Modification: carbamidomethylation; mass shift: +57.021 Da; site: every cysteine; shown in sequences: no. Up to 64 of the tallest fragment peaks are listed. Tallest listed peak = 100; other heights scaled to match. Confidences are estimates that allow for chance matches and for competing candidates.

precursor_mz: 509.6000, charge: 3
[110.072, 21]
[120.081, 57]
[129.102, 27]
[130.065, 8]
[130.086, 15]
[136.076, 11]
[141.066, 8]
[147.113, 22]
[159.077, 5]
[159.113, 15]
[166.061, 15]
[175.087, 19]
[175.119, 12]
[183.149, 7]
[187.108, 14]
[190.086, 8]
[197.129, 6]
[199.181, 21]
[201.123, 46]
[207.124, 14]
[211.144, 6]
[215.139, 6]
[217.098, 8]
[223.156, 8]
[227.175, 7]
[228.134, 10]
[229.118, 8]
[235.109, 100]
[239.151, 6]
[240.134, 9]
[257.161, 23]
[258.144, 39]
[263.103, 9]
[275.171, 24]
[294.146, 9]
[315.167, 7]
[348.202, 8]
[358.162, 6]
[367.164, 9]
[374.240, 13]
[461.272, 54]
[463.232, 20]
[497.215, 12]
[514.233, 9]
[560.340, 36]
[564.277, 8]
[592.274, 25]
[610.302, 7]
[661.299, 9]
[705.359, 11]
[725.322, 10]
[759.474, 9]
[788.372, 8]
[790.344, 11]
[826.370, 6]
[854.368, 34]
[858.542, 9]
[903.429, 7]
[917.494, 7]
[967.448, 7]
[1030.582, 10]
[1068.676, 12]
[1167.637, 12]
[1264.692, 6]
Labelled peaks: 147.113 (y1 +K), 275.171 (y2 +Q), 374.240 (y3 +V), 461.272 (y4 +S), 560.340 (y5 +V), 917.494 (y8 +DEI), 1030.582 (y9 +I), 1167.637 (y10 +H), 1264.692 (y11 +P), 263.103 (b2 +DF), 497.215 (b4 +PH), 610.302 (b5 +I), 725.322 (b6 +D), 854.368 (b7 +E), 967.448 (b8 +I), 129.102 (y1-18), 130.086 (y1-17), 257.161 (y2-18), 258.144 (y2-17), 235.109 (a2), 826.370 (a7), 159.113 (int. VS-28), 187.108 (int. VS), 201.123 (int. ID-28), 228.134 (int. VQ), 229.118 (int. ID), 315.167 (int. SVQ), 348.202 (int. PHI), 358.162 (int. IDE), 463.232 (int. PHID), 592.274 (int. PHIDE), 705.359 (int. PHIDEI), 110.072 (immonium H), 120.081 (immonium F)
Assignment: DFPHIDEIVSVQK 99%
Mods: none; Precursor error: +0.3 ppm; Explained intensity: 72%; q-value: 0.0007; Order not fixed by the main ion series: D1-F2

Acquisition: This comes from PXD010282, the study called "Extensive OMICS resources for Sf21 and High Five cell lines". Organisms in this study: Spodoptera frugiperda and Trichoplusia ni. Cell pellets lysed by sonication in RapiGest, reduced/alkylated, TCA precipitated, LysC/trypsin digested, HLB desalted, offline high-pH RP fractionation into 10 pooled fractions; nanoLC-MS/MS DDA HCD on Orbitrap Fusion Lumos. The sample: strain: Sf21; material: cells; extract: tryptic peptides, high pH reversed-phase prefractionated; method: MaxQuant Andromeda peak list, HCD FTMS. Digestion was done with trypsin. The software merged each recognised isotope cluster into one peak at charge 1.